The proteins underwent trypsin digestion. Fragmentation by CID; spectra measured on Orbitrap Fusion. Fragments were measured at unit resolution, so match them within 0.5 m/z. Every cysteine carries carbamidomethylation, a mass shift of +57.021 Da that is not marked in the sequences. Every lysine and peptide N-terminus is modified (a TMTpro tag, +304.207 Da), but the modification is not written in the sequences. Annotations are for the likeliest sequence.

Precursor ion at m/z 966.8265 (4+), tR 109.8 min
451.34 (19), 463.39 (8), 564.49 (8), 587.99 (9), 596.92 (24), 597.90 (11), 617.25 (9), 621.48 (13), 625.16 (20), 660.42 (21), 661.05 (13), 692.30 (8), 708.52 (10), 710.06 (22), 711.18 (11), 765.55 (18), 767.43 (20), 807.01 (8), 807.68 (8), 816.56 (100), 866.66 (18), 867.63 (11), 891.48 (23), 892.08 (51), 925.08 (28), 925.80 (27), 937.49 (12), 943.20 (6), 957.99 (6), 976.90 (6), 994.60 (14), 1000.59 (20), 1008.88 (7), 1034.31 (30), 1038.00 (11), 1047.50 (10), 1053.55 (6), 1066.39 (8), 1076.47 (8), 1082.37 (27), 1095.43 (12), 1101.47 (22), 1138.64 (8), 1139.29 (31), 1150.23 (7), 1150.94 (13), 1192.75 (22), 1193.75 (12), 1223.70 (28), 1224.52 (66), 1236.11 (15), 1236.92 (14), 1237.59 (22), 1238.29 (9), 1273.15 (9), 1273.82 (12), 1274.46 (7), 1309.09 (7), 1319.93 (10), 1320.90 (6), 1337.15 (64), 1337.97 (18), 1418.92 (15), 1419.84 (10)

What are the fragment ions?
451.34: y1 | 564.49: y2 | 621.48: y3 | 708.52: y4 | 765.55: y5 | 866.66: y6 | 1192.75: y10 | 596.92: y10(2+) | 1418.92: y12 | 710.06: y12(2+) | 1008.88: y18(2+) | 1273.15: y20(2+) | 1309.09: y21(2+) | 463.39: b3(2+) | 625.16: b6(2+) | 1319.93: b7 | 660.42: b7(2+) | 925.08: b9(2+) | 1038.00: b11(2+) | 1066.39: b12(2+) | 1150.23: b14(2+) | 1223.70: b15(2+) | 816.56: b15(3+) | 1337.15: b17(2+) | 976.90: b20(3+) | 1034.31: b22(3+) | 1193.75: y10 13C | 1320.90: b7 13C | 1419.84: y12 13C

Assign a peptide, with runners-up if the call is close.
STKPLLAPKPQGPAFPEPGTATGSGIK
Confidence: 0.99

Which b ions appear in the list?
b3, b6, b7, b9, b11, b12, b14, b15, b17, b20 and b22.